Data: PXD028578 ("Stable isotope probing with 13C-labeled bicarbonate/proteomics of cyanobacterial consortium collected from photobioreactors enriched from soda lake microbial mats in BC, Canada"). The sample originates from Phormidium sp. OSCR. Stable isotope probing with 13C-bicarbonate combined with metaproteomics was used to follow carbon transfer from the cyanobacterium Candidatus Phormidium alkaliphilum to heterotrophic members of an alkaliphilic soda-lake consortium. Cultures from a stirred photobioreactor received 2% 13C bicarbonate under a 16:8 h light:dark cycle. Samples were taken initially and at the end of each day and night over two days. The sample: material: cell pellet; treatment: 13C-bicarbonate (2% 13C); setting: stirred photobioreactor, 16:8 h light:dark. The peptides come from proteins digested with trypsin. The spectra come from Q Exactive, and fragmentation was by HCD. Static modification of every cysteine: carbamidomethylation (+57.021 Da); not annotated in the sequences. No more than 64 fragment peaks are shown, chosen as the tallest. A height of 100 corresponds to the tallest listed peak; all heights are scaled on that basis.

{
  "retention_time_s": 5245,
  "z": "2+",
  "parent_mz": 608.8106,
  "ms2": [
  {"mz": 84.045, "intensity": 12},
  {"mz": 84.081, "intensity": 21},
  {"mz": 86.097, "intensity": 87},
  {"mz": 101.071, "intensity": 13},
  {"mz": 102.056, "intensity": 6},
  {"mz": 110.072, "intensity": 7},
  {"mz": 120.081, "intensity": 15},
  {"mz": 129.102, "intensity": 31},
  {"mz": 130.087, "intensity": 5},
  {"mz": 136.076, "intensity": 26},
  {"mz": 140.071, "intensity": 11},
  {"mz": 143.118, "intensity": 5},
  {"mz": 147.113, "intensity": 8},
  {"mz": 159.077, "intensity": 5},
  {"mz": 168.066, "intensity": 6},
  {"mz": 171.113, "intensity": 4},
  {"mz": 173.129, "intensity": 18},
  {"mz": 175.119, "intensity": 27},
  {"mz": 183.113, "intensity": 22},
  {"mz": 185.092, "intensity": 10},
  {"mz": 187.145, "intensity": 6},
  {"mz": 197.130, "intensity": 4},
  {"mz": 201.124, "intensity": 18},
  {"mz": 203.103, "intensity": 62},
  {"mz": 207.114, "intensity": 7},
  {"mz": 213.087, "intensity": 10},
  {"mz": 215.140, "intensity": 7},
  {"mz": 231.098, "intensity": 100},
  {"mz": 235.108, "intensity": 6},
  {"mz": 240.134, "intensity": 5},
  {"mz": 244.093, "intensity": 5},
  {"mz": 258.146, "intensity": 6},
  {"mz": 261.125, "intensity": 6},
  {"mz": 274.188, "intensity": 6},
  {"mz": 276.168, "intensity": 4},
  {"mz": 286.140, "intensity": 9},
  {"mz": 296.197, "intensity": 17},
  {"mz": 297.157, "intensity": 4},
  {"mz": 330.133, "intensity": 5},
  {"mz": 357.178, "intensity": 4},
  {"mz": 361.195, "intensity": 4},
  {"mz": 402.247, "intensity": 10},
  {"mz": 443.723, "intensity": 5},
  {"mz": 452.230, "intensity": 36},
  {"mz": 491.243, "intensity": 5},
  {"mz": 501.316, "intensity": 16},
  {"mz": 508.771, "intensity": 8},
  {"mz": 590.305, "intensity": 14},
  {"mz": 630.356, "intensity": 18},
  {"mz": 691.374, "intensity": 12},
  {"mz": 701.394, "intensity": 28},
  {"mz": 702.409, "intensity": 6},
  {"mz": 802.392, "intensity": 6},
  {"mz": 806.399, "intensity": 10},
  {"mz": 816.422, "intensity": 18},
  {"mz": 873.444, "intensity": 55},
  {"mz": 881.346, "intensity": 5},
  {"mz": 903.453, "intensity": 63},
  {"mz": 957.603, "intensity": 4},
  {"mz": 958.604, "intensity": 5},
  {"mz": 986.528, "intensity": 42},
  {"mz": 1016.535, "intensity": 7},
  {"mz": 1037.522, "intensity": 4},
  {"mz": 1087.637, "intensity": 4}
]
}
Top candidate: TELGDAEVQVR - 99%
Modified residues: none
Chemical formula: C50H85N15O20
Monoisotopic mass: 1215.6095 Da
Mass error: -2.4 ppm
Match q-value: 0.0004
Ions assigned: 231.098 [b2] | 86.097 [immonium L/I] | 203.103 [a2] | 873.444 [y8] | 986.528 [y9] | 701.394 [y6] | 175.119 [y1] | 816.422 [y7] | 630.356 [y5] | 501.316 [y4] | 101.071 [immonium Q] | 84.045 [immonium E-H2O] | 213.087 [b2-H2O] | 402.247 [y3] | 286.140 [int. LGD] | 102.056 [immonium E] | 274.188 [y2] | 143.118 [int. LG-CO] | 244.093 [int. GDA] | 171.113 [int. LG] | 357.178 [int. EVQ]